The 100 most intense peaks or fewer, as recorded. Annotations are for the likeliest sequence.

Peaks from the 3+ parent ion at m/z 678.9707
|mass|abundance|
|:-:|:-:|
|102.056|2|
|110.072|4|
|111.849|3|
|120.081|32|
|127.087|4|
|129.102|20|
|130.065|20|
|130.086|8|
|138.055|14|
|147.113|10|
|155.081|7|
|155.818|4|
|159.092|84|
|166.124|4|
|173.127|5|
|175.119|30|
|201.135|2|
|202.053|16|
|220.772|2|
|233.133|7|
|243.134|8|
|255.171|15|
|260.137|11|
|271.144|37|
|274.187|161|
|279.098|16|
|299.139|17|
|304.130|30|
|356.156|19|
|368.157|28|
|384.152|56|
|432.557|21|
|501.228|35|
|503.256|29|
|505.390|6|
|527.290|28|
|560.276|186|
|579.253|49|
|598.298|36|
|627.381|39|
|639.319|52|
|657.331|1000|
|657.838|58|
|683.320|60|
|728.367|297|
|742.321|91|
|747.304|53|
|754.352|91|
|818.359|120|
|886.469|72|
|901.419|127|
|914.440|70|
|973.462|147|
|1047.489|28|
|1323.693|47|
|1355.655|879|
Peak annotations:
ion	m/z
imm F	120.081
b2-64	155.081
imm W	159.092
y1	175.119
y2	274.187
YD internal	279.098
YFG internal	368.157
PGGGD internal	384.152
y5	503.256
y6	560.276
b6-64	579.253
y7-18	639.319
y7	657.331
y8	728.367
b7	742.321
y9	914.440
Best match: AM(ox)YFGGVYDTWAPGGGDVR [0.90]
Formula: C92H127N23O28S | Bond coverage: 8 of 18 | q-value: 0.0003 | Protein's organism: Chlamydomonas reinhardtii | Observed mass: 2033.890 Da

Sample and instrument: Sample: Chlamydomonas reinhardtii. Sample details: material: cells, membrane-enriched pellet; treatment: UV-B; time: 16 h; medium: High Salt Medium. Digest: trypsin. MS used: Q Exactive HF.